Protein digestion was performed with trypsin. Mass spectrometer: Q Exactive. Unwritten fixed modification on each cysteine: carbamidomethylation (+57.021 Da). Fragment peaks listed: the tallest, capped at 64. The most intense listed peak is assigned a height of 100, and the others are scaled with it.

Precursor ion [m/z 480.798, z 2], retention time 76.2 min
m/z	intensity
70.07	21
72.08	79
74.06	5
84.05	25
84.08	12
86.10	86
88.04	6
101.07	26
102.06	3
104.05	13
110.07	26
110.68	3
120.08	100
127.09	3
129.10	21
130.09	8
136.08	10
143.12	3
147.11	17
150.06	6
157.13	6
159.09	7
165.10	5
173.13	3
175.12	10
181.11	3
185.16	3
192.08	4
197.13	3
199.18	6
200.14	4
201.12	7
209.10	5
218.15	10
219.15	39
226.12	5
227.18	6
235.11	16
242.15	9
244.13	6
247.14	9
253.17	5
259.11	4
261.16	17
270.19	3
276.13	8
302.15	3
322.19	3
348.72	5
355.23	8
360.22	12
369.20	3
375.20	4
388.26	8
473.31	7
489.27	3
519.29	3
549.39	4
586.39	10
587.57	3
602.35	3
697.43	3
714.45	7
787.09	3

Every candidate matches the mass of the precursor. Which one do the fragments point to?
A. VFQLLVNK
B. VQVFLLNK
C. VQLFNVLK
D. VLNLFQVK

VFQLLVNK, choice A.

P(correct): 0.99
Identified fragments: 72.08 (V immonium), 84.05 (Q-17 immonium), 84.08 (K-17 immonium), 86.10 (L/I immonium), 101.07 (Q immonium), 120.08 (F immonium), 129.10 (y(1)-18), 130.09 (y(1)-17), 147.11 (y(1)), 199.18 (internal LL-28), 219.15 (a(2)), 227.18 (internal LL), 242.15 (internal QL), 244.13 (y(2)-17), 247.14 (b(2)), 261.16 (y(2)), 276.13 (internal FQ), 355.23 (internal QLL), 360.22 (y(3)), 375.20 (b(3)), 473.31 (y(4)), 586.39 (y(5)), 697.43 (y(6)-17), 714.45 (y(6))